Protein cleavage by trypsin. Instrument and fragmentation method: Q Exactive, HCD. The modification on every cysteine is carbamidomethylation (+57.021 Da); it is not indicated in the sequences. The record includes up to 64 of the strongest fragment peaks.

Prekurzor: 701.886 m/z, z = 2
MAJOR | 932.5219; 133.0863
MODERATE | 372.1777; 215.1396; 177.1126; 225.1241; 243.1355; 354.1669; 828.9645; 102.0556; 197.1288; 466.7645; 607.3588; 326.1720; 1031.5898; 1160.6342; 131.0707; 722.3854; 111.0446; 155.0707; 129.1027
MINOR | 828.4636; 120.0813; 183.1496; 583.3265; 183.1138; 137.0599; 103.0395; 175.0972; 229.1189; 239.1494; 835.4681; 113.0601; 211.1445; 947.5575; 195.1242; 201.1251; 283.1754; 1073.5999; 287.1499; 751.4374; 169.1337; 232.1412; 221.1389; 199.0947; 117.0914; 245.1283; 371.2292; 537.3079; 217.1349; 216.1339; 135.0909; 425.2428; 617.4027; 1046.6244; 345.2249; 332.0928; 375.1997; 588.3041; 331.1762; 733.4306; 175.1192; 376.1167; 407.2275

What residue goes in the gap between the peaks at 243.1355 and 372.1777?
The separation is 129.0422, consistent with glutamate (E) at residue mass 129.0426.

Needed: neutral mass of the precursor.
1401.757 Da, where the mass equals 2 times (m/z − 1.00728).

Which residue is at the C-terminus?
That is arginine (R).

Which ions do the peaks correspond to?
a1+: 102.0556
VP-CO internal: 169.1337
y1+: 175.1192
PL-CO internal: 183.1496
VP internal: 197.1288
EV-CO internal: 201.1251
PL internal: 211.1445
a2+: 215.1396
b2-H2O+: 225.1241
EV internal: 229.1189
y2+: 232.1412
b2+: 243.1355
EVP internal: 326.1720
y3+: 345.2249
b3-H2O+: 354.1669
b3+: 372.1777
VPLD internal: 425.2428
y8++: 466.7645
PLDYV internal: 588.3041
y5+: 607.3588
y6+: 722.3854
y7+: 835.4681
y8+: 932.5219
y9+: 1031.5898
y10+: 1160.6342

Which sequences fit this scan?
ELEVPLDYVLGR
Conf.: confident